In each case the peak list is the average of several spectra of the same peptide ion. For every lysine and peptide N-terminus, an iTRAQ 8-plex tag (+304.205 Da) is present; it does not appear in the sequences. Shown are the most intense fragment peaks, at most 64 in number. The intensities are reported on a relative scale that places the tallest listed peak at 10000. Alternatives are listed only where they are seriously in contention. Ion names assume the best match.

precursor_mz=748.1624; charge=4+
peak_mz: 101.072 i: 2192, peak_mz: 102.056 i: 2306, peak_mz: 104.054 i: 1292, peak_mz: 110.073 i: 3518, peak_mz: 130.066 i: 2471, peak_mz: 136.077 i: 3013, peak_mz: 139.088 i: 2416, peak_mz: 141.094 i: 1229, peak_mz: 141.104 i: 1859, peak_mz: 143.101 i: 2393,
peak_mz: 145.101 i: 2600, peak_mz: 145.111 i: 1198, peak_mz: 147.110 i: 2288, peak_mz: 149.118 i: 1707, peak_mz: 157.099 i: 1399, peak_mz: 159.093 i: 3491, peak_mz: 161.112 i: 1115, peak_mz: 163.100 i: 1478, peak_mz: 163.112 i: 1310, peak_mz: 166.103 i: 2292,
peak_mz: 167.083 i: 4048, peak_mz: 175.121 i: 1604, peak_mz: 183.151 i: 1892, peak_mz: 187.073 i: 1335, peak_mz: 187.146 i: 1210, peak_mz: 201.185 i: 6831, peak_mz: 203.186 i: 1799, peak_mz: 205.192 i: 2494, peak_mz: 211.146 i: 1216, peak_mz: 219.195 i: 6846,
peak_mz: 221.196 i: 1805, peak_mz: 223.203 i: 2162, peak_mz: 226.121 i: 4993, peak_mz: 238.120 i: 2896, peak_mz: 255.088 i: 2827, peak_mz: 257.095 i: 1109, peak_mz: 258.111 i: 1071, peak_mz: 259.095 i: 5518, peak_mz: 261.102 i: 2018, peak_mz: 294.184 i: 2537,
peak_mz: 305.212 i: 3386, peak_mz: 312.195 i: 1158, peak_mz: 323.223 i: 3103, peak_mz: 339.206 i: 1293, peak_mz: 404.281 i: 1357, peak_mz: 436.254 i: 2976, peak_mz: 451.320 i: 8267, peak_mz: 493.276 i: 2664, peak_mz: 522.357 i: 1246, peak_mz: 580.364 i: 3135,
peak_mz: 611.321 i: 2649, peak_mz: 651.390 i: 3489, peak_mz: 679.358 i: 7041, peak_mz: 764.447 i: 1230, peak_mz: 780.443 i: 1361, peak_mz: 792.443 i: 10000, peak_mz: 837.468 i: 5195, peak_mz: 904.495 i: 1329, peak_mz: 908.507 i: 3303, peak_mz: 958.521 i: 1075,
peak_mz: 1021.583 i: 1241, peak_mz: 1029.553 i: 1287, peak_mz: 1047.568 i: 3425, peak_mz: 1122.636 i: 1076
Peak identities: y1 +K (451.320), y2 +E (580.364), y4 +EA (780.443), y5 +G (837.468), y6 +A (908.507), y7 +I (1021.583), y8 +T (1122.636), b1 +M (436.254), b2 +G (493.276), b3 +W (679.358), b4 +L (792.443), b7 +PSA (1047.568), b6-H2O (958.521), b7-H2O (1029.553), a4 (764.447), int AGE (258.111), int PLT-H2O (294.184), int PLT (312.195), int PQL (339.206), int PQLGTN (611.321), immonium Q (101.072), immonium E (102.056), immonium M (104.054), immonium W (159.093), tag ion (305.212)
ID: MGWLPSAPQLGTNPLTIAGEAEK
Est. probability: 99%
Next best: none close
Taxon: Escherichia coli

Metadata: Species: Escherichia coli. Dissociation method: HCD.